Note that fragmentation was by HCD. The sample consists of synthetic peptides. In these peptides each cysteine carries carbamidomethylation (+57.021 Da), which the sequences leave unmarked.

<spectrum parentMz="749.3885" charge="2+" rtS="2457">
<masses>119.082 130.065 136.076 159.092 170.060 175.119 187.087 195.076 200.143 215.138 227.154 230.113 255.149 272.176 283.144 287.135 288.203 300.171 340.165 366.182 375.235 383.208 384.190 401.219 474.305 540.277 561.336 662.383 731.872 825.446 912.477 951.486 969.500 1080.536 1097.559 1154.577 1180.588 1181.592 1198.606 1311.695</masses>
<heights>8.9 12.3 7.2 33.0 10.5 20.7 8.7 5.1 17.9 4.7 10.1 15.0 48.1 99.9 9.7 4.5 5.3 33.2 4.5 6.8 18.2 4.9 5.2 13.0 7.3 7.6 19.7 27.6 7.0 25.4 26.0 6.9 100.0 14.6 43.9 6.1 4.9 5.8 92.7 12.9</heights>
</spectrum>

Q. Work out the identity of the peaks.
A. 175.119: y(1), 288.203: y(2), 375.235: y(3), 474.305: y(4), 561.336: y(5), 662.383: y(6), 825.446: y(7), 912.477: y(8), 969.500: y(9), 1097.559: y(10), 1198.606: y(11), 1311.695: y(12), 300.171: b(2), 401.219: b(3), 951.486: y(9)-H2O, 1080.536: y(10)-NH3, 540.277: y(10)-H2O++, 1180.588: y(11)-H2O, 383.208: b(3)-H2O, 272.176: a(2), 215.138: internal-LT, 230.113: internal-TQ, 287.135: internal-TQG, 136.076: imm. Y, 159.092: imm. W, 1181.592: y(11)-H2O 13C

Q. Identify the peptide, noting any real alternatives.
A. WLTQGSYTSVSIR
Confidence: almost certain
Other contenders: none close

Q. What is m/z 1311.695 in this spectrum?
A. m/z 1311.695 corresponds to y(12), i.e. the last 12 residues (LTQGSYTSVSIR), charge 1+.

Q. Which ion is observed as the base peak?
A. m/z 969.500, ion y(9), the last 9 residues (GSYTSVSIR), charge 1+.